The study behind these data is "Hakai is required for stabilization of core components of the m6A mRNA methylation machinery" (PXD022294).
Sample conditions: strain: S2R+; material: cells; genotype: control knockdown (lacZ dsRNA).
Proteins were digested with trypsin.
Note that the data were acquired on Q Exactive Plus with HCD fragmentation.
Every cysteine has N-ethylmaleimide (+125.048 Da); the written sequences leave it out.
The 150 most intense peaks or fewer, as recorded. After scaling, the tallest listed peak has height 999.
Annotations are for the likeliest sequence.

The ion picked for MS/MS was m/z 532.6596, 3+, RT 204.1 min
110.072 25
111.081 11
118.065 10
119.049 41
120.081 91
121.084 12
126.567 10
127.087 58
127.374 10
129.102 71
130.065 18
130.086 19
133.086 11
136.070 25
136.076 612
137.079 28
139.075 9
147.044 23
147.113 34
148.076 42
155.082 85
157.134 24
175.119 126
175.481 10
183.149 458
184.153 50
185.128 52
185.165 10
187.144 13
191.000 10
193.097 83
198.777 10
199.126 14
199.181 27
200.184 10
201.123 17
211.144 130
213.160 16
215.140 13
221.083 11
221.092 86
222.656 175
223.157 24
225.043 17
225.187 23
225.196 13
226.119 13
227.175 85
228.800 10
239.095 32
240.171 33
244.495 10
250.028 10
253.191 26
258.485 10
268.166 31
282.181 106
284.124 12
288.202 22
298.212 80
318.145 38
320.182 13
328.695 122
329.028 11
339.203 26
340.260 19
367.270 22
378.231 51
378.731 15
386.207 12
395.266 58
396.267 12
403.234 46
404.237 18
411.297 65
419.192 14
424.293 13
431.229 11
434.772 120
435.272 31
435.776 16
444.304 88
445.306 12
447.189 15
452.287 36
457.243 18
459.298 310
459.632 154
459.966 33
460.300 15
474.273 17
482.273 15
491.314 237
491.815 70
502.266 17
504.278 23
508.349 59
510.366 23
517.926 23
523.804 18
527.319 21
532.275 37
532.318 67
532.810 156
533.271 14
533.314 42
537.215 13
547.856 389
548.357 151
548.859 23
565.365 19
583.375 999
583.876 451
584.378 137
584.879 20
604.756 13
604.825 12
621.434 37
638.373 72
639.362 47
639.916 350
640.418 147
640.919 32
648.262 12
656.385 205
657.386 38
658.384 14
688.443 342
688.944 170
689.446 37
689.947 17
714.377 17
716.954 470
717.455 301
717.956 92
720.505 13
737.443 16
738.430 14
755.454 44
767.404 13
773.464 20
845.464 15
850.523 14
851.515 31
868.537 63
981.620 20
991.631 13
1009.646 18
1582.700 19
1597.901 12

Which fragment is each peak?
175.119 = y(1) +R, 444.304 = y(3) +LR, 222.656 = y(3)^2, 656.385 = y(5) +PD, 328.695 = y(5)^2, 755.454 = y(6) +V, 378.231 = y(6)^2, 868.537 = y(7) +L, 434.772 = y(7)^2, 981.620 = y(8) +I, 491.314 = y(8)^2, 547.856 = y(9)^2 +L, 583.375 = y(10)^2 +A, 639.916 = y(11)^2 +I, 688.443 = y(12)^2 +P, 459.298 = y(12)^3, 716.954 = y(13)^2 +G, 221.092 = b(2) +YG, 318.145 = b(3) +P, 431.229 = b(4) +I, 502.266 = b(5) +A, 638.373 = y(5)-18, 639.362 = y(5)-17, 320.182 = y(5)-17^2, 737.443 = y(6)-18, 738.430 = y(6)-17, 850.523 = y(7)-18, 851.515 = y(7)-17, 193.097 = a(2), 403.234 = a(4), 474.273 = a(5), 127.087 = internal GP-28, 155.082 = internal GP, 157.134 = internal IA-28, 183.149 = internal PI-28, 185.128 = internal IA, 185.165 = internal LV-28, 199.181 = internal LI-28, 211.144 = internal PI, 213.160 = internal LV, 227.175 = internal LI, 268.166 = internal GPI, 282.181 = internal PIA, 298.212 = internal IAL, 339.203 = internal GPIA, 340.260 = internal LIL, 395.266 = internal PIAL, 411.297 = internal IALI, 482.273 = internal PDLR, 508.349 = internal PIALI, 621.434 = internal PIALIL, 136.076 = immonium Y, 137.079 = immonium Y isotope, 184.153 = internal PI-28 isotope, 223.157 = y(3)^2 isotope, 378.731 = y(6)^2 isotope, 396.267 = internal PIAL isotope, 404.237 = a(4) isotope, 435.272 = y(7)^2 isotope, 435.776 = y(7)^2 2nd isotope, 445.306 = y(3) isotope, 459.632 = y(12)^3 isotope, 459.966 = y(12)^3 2nd isotope, 460.300 = y(12)^3 3rd isotope, 491.815 = y(8)^2 isotope, 548.357 = y(9)^2 isotope, 548.859 = y(9)^2 2nd isotope, 583.876 = y(10)^2 isotope, 584.378 = y(10)^2 2nd isotope, 584.879 = y(10)^2 3rd isotope, 640.418 = y(11)^2 isotope, 640.919 = y(11)^2 2nd isotope, 657.386 = y(5) isotope, 658.384 = y(5) 2nd isotope, 688.944 = y(12)^2 isotope, 689.446 = y(12)^2 2nd isotope, 689.947 = y(12)^2 3rd isotope, 717.455 = y(13)^2 isotope, 717.956 = y(13)^2 2nd isotope

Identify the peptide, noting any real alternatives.
YGPIALILVPDLRR
Confidence: 0.99